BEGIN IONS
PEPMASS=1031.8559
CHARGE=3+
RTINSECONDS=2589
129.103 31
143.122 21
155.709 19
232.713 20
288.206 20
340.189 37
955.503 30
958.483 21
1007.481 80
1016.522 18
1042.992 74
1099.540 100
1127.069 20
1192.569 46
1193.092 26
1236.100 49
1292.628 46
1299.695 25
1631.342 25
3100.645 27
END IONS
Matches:
1. AVPLEISWIAPGGDVLDEEEAREEIAER, 60%
Fragment matches: {"y18++": 1007.481, "y19++ +A": 1042.992, "y20++ +I": 1099.540, "y21++ +W": 1192.569, "y22++ +S": 1236.100, "y23++ +I": 1292.628, "y8-H2O": 955.503, "int(PLE)": 340.189}

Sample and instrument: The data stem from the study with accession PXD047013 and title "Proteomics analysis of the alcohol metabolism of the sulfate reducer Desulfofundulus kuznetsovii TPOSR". Sampled organism(s): Desulfofundulus sp. TPOSR. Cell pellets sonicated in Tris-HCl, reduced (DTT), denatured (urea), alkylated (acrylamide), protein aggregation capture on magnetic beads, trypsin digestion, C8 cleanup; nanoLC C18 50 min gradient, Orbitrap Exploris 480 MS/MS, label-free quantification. Experimental condition: strain: TPOSR (DSM 110707); genome: GCF_011393055.1; material: cells; treatment: lactate (20 mM) as electron donor; time: mid-exponential phase. The proteins underwent trypsin digestion. Fragmentation: HCD; instrument: Orbitrap Exploris 480.